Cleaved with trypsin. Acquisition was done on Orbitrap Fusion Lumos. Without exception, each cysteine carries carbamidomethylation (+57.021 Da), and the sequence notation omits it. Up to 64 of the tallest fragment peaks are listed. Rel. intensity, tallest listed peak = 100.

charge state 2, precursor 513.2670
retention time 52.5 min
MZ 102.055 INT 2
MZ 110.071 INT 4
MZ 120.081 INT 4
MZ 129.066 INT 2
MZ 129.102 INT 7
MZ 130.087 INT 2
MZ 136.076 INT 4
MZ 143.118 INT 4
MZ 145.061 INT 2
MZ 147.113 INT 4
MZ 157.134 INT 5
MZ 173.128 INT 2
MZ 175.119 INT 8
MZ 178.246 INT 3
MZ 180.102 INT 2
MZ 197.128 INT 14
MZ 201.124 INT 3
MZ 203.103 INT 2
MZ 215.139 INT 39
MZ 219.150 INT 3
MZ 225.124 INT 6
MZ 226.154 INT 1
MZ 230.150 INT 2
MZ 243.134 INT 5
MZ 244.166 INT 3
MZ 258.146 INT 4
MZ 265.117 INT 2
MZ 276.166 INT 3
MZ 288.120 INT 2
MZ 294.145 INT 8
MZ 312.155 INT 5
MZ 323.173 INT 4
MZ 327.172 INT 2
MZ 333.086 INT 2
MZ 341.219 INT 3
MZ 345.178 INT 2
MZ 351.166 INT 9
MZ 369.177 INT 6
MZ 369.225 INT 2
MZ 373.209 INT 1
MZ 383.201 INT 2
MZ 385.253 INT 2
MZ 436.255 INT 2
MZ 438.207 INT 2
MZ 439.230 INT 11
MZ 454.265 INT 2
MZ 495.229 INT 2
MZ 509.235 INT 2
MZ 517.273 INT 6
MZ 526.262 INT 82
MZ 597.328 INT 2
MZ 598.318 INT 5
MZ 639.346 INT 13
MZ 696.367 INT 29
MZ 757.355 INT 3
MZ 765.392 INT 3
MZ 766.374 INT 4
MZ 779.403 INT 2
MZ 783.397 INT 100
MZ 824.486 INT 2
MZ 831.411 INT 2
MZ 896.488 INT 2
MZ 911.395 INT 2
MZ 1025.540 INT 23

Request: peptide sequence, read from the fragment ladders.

With a charge of 2+, the precursor at m/z 513.2670 amounts to 1024.519 Da as a neutral molecule.

Series: y; read from: C-terminus; start: water plus a proton (19.018):
y1 175.119: +156.101 = R
y2 276.166: +101.047 = T
y3 439.230: +163.064 = Y
y4 526.262: +87.032 = S
y5 639.346: +113.084 = L/I
y6 696.367: +57.021 = G
y7 783.397: +87.030 = S
y8 896.488: +113.091 = L/I
Delta (MH+ - last y): 129.04 = E

The peptide in the match is ELSGISYTR, at 1024.519 Da by calculation. The mass differences alone cannot distinguish L from I.

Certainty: 0.99
Fragment assignments: y1 = 175.119, y2 = 276.166, y3 = 439.230, y4 = 526.262, y5 = 639.346, y6 = 696.367, y7 = 783.397, y8 = 896.488, b2 = 243.134, y4-17 = 509.235, y7-18 = 765.392, y7-17 = 766.374, y7-18(2+) = 383.201, b2-18 = 225.124, b3-18 = 312.155, b4-18 = 369.177, a1 = 102.055, a2 = 215.139, int. SG = 145.061, int. LS-28 = 173.128, int. LS = 201.124, int. LSG = 258.146, int. YT = 265.117, int. SGIS = 345.178, immonium Y = 136.076